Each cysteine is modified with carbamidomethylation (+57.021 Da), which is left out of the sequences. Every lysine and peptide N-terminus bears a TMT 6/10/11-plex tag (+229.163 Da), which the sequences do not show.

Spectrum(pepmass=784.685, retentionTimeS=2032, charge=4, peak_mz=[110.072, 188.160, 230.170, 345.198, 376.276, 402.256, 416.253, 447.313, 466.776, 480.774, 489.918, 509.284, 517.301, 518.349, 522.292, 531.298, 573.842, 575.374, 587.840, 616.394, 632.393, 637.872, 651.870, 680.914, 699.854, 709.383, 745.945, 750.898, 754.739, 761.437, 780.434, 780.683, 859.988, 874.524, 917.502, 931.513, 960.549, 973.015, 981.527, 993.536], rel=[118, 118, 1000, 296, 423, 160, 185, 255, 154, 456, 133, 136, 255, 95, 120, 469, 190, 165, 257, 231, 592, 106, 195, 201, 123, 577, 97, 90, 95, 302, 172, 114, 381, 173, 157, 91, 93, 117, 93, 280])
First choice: DKEETIQDTQEEKLEGGAAK
Confidence: near certain
Formula: C123[13C]16H231N29[15N]4O47
Theoretical neutral mass: 3134.7118 Da
Intensity explained: 79%
Backbone bonds with an ion: 16 of 19
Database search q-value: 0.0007
Measured neutral mass: 3134.711 Da
Order taken from the database: K2-E3, T9-E11
Identified fragments: tag ion 230.170 | b1 345.198 | y1 376.276 | b3 2+ 416.253 | y2 447.313 | b4 2+ 480.774 | y3 518.349 | b5-H2O 2+ 522.292 | b5 2+ 531.298 | y4 575.374 | b6 2+ 587.840 | y8 2+ 616.394 | y5 632.393 | b7 2+ 651.870 | y9 2+ 680.914 | b8 2+ 709.383 | b9-H2O 2+ 750.898 | b13 3+ 754.739 | y6 761.437 | p-NH3 4+ 780.434 | p-NH3 4+ isotope 780.683 | y12 2+ 859.988 | y7 874.524 | y13 2+ 917.502 | b4 960.549 | y14-NH3 2+ 973.015 | y14 2+ 981.527

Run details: Species sampled: Mus musculus. Recorded for this sample: strain: C57BL/6 background; material: tibialis anterior muscle; health: mixed: healthy and Duchenne muscular dystrophy models; time: 80 weeks of age; multiplexed genotypes: wild type, mdx, mdx52 (3 mice each); fraction: IEF fraction 35. For digestion, trypsin was used. The peptide ions were fragmented by HCD; the mass spectrometer was Q Exactive.